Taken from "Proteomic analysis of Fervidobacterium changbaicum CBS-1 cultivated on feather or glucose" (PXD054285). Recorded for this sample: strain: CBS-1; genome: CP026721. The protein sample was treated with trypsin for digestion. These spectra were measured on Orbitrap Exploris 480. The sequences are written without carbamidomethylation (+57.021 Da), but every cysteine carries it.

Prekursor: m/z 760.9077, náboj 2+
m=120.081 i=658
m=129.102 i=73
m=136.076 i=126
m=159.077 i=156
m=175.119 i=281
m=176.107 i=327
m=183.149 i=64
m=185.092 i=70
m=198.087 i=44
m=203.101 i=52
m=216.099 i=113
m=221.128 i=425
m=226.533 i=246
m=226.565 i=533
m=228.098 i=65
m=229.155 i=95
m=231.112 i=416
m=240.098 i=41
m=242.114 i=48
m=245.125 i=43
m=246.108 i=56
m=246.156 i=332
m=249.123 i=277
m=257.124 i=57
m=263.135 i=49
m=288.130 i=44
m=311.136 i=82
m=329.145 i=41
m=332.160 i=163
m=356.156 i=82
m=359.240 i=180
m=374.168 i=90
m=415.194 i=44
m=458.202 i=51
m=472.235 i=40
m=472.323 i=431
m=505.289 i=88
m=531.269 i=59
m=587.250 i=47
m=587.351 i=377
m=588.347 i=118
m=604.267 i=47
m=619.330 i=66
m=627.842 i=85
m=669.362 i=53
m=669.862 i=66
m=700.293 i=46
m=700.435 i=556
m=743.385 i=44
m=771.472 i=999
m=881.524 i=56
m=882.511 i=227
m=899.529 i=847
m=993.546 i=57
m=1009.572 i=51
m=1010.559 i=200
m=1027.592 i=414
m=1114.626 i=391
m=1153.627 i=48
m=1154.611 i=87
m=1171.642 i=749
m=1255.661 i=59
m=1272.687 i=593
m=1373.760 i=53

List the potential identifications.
{"FTTGSQQALDLIAR": "almost certain"}

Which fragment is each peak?
120.081 → imm F
159.077 → internal TG
175.119 → y1
185.092 → internal TT-H2O
198.087 → internal SQ-H2O
203.101 → internal TT
216.099 → internal SQ
221.128 → a2
228.098 → internal TGS-H2O
231.112 → b2-H2O
246.108 → internal TGS
246.156 → y2
249.123 → b2
257.124 → internal QQ
332.160 → b3-H2O
359.240 → y3
374.168 → internal TGSQ
415.194 → internal SQQA
472.323 → y4
505.289 → y9-H2O^2+
587.351 → y5
604.267 → b6-H2O
627.842 → y12-H2O^2+
700.435 → y6
771.472 → y7
881.524 → y8-H2O
882.511 → y8-NH3
899.529 → y8
1009.572 → y9-H2O
1010.559 → y9-NH3
1027.592 → y9
1114.626 → y10
1153.627 → y11-H2O
1154.611 → y11-NH3
1171.642 → y11
1255.661 → y12-NH3
1272.687 → y12